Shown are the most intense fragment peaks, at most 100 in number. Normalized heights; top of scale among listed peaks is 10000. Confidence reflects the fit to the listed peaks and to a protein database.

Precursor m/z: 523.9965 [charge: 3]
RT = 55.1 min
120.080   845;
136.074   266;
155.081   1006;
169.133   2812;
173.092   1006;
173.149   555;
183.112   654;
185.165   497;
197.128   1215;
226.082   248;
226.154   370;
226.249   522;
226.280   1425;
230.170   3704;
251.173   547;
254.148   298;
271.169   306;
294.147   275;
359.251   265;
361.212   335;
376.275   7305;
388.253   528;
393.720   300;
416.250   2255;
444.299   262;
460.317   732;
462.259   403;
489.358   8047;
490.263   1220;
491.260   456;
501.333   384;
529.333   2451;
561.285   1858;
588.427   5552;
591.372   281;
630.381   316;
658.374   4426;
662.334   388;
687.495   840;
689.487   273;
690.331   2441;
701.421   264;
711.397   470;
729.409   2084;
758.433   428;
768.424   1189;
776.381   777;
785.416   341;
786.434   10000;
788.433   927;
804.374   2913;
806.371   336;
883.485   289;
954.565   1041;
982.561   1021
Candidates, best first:
#1 [TMT6plex]-WIEAGPVVLK[TMT6plex] (99%)
Mods: a TMT 6/10/11-plex tag on the N-terminus and a TMT 6/10/11-plex tag on K10; Chemical formula: C70[13C]8H126N14[15N]2O17; Mass error: -1.2 ppm; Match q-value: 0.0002; Measured neutral mass: 1568.968 Da
Fragment annotation:
m/z 786.43: b5
m/z 489.36: y2
m/z 376.28: y1
m/z 588.43: y3
m/z 658.37: b3
m/z 230.17: cleaved tag
m/z 169.13: internal PV-28
m/z 529.33: b2
m/z 416.25: b1
m/z 729.41: b4
m/z 197.13: internal PV
m/z 768.42: b5-18
m/z 954.57: a7
m/z 982.56: b7
m/z 155.08: internal GP
m/z 687.50: y4
m/z 388.25: a1
m/z 711.40: b4-18
m/z 758.43: a5
m/z 501.33: a2
m/z 630.38: a3
m/z 254.15: internal GPV
m/z 883.49: b6
m/z 359.25: y1-17
m/z 701.42: a4

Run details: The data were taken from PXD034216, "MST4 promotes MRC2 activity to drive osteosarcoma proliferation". Organism: Homo sapiens. Conditions of this sample: strain: SaOS-2; material: osteosarcoma cells; tmt mix: MST4 overexpression and empty vector control, three replicates each. Digestion of the proteins employed trypsin. The instrument in this experiment was Orbitrap Fusion; ions were fragmented by HCD.